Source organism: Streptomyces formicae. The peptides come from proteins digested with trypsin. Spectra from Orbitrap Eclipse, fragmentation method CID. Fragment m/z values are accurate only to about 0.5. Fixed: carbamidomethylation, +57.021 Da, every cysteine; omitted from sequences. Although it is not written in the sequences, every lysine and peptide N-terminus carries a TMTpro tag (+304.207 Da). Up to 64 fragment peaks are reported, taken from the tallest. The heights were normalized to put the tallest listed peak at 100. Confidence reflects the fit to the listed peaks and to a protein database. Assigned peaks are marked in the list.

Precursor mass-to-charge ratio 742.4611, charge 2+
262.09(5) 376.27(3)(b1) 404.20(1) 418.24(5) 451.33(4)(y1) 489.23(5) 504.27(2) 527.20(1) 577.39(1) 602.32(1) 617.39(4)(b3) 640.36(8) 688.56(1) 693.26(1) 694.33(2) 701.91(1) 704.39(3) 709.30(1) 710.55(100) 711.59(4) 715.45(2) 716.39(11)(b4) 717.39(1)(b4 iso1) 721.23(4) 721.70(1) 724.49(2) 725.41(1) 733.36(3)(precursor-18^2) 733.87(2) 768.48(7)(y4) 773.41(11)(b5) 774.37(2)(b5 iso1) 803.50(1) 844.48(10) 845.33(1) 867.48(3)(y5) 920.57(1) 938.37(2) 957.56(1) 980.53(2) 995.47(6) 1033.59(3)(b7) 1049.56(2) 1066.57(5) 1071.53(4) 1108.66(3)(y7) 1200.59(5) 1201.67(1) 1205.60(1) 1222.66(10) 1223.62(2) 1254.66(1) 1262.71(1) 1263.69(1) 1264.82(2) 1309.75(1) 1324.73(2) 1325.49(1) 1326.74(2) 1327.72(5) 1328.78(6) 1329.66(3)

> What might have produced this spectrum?
  AQLVGM[Oxidation]LK [secure]